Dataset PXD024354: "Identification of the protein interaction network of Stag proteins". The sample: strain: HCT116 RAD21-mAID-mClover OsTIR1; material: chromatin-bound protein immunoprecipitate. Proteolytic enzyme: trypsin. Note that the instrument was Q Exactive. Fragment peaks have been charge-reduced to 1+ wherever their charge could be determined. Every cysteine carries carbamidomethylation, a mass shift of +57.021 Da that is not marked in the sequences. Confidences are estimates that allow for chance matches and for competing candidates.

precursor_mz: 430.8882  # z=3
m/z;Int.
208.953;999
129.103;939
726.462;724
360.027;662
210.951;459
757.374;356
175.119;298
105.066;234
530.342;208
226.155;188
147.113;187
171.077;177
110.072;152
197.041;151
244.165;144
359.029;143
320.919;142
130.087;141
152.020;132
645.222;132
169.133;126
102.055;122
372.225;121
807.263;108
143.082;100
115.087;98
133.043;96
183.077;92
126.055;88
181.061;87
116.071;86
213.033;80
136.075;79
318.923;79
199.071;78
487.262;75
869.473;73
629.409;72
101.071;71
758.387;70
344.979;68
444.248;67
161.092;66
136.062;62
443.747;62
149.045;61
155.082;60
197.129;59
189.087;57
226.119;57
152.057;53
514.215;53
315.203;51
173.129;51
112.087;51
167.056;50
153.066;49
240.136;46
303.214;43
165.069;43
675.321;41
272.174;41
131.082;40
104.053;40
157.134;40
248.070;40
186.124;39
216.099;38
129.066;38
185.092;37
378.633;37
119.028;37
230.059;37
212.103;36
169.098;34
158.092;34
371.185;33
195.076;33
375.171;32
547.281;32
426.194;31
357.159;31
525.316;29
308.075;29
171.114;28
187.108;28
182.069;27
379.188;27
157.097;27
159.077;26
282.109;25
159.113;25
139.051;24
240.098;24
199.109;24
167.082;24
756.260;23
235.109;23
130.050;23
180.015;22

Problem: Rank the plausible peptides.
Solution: ESTSCPVVQKR (0.99)

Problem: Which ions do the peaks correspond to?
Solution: 101.071 -> Q immonium, 102.055 -> a1, 112.087 -> R-NH3 immonium, 133.043 -> C(cam) immonium, 158.092 -> y1-NH3, 175.119 -> y1, 189.087 -> a2, 199.071 -> b2-H2O, 303.214 -> y2, 315.203 -> y5^2+, 443.747 -> y7^2+, 444.248 -> y7^2+ 13C, 487.262 -> y8^2+, 530.342 -> y4, 629.409 -> y5, 726.462 -> y6, 869.473 -> y7-NH3

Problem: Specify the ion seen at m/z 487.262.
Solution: Peak m/z 487.262 -> y8^2+: the last 8 residues (SCPVVQKR), charge 2+.